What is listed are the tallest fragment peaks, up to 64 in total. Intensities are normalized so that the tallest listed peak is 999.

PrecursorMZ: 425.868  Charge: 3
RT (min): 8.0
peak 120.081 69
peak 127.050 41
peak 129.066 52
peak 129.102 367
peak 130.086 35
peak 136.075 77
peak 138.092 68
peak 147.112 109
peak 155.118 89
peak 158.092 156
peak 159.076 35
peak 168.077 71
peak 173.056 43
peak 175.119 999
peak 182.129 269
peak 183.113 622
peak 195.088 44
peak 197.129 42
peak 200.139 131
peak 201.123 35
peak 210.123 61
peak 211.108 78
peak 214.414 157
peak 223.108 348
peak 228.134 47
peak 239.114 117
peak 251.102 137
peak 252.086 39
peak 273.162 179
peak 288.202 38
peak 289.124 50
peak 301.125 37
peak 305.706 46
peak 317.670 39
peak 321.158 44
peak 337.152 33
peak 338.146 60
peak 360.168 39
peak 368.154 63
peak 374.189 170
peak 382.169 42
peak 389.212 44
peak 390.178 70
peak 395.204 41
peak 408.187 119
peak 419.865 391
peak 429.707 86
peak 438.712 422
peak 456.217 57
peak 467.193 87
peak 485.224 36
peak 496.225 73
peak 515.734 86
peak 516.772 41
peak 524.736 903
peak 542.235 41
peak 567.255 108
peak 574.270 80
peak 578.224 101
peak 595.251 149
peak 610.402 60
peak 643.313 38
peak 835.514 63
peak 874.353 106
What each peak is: {"y1-17": 158.092, "internal GD": 173.056, "y1": 175.119, "a2": 200.139, "b2-18": 210.123, "b2-17": 211.108, "b2": 228.134, "y4^2+": 273.162, "y6^2+": 374.189, "b4-18": 382.169, "y3": 389.212, "precursor-18^3+": 419.865, "y7-18^2+": 429.707, "y7^2+": 438.712, "y8^2+": 496.225, "y9-18^2+": 515.734, "y9^2+": 524.736, "b10-18^2+": 542.235, "y10^2+": 574.270, "y5-17": 643.313}
Best match: QVGDESDRVDR
Match probability: 99%
Formula: C49H82N18O22
Explained intensity: 49%
Bonds covered: 8 of 10
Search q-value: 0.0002
Residues whose order the peaks leave open: S6-D7, V9-D10

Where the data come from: Proteolysis was carried out with trypsin. Which instrument and fragmentation? Q Exactive HF and HCD.